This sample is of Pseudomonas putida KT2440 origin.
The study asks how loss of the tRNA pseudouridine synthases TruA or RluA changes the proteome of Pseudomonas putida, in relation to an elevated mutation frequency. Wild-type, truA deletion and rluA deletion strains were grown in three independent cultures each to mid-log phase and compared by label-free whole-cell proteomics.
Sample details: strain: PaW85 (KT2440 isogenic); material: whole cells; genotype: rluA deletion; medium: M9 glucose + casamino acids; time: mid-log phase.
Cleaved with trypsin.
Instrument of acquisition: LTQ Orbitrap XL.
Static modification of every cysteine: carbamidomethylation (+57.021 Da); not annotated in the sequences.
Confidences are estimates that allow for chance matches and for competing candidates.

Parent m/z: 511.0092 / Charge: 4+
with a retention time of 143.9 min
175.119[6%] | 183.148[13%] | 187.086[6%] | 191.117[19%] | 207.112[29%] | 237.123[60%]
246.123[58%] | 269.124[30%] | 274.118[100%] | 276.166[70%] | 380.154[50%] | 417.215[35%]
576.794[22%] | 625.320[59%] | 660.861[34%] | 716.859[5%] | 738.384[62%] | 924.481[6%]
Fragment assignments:
y1 +R: 175.119
y2 +T: 276.166
y6: 738.384
y8 +SV: 924.481
y10²⁺ +PM: 576.794
y11²⁺ +P: 625.320
y11³⁺: 417.215
b3-H2O: 274.118
a2: 207.112
Assignment: AYGIASTGAPPMSVPHLDTR
Reliability: 90%
Alternatives: none
PTMs: none; Molecular formula: C89H141N25O28S; Calculated monoisotopic mass: 2040.0099 Da; Intensity explained: 59%; Protein match: Probable malate:quinone oxidoreductase 2 (mqo2, Q88NF9); Neutral mass: 2040.008 Da; Residues whose order the peaks leave open: A1-A9, P11-M12, S13-V14, P15-D18